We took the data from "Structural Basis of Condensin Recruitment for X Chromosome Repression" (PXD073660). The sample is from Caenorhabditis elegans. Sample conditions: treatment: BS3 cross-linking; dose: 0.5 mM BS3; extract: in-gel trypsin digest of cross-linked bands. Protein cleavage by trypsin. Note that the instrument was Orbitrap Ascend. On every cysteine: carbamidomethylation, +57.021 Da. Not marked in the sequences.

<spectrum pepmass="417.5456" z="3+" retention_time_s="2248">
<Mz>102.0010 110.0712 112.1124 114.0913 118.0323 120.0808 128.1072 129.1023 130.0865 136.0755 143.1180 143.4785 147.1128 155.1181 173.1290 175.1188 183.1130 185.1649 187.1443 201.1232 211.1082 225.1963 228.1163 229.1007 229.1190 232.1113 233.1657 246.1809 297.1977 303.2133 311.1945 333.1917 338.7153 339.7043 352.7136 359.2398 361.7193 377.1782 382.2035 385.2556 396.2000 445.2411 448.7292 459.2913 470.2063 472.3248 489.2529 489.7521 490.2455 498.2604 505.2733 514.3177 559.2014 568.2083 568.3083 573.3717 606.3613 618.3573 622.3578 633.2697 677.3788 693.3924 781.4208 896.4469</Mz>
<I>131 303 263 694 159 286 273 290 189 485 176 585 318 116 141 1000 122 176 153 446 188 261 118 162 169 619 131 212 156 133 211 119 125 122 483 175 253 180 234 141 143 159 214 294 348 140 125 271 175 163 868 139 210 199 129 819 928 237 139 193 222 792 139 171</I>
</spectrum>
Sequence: not identified
Observed mass: 1249.615 Da